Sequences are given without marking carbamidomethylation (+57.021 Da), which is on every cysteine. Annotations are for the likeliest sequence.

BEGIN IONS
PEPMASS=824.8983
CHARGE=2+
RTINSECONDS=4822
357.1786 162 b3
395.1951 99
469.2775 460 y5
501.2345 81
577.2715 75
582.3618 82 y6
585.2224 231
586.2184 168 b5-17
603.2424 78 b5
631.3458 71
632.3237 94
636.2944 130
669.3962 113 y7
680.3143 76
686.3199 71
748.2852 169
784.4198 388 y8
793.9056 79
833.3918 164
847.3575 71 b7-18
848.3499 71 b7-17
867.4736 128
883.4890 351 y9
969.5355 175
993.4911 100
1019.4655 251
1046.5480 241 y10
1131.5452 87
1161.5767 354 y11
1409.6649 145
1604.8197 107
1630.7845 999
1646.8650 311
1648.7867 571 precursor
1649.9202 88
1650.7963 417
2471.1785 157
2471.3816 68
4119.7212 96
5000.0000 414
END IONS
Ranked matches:
  QDLMDYVDSLPGAPK: secure, 99%
PTMs: none; Chemical formula: C72H113N17O25S; Calculated monoisotopic mass: 1647.7814 Da; Cleavages seen: 8 of 14; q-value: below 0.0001; Precursor neutral mass: 1647.782 Da

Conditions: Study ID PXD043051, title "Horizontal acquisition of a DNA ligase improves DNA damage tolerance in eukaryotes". The biological material was derived from Adineta vaga. Conditions of this sample: material: whole animal soluble protein extract. Enzyme: trypsin. Note that the instrument was timsTOF Pro.